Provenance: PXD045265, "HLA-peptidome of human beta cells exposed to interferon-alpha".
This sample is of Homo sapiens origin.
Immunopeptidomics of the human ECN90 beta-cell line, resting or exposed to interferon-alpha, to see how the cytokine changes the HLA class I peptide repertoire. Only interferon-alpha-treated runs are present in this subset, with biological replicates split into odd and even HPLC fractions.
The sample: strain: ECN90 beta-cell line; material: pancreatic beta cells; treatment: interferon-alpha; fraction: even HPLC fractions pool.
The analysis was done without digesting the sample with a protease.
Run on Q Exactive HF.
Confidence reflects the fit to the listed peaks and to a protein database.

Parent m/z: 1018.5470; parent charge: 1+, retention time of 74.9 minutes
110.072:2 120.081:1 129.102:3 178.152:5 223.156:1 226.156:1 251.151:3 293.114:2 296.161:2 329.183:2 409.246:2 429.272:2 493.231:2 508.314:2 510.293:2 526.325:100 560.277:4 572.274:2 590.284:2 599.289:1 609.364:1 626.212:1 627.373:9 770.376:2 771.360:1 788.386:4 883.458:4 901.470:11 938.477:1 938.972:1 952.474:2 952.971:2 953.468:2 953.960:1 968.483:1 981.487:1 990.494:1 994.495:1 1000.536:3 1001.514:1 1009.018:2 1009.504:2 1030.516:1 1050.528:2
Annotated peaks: 293.114 is b2; 296.161 is int. TPP; 409.246 is int. PPTL; 429.272 is y4; 493.231 is b4; 508.314 is y5-H2O; 526.325 is y5; 572.274 is b5-H2O; 590.284 is b5; 609.364 is y6-H2O; 627.373 is y6; 770.376 is b7-H2O; 788.386 is b7; 883.458 is b8-H2O; 901.470 is b8; 1000.536 is prec-H2O; 1001.514 is prec-NH3
Shortlist:
1) YEVTPPTLV, probability 0.99
Modified residues: none
Elemental formula: C48H75N9O15
Theoretical neutral mass: 1017.5383 Da
Matched intensity: 76%
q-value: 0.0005
From protein: Asparagine--tRNA ligase, cytoplasmic (NARS1, O43776)
Location: 266-274
Order not shown by the fragments: Y1-E2, P6-T7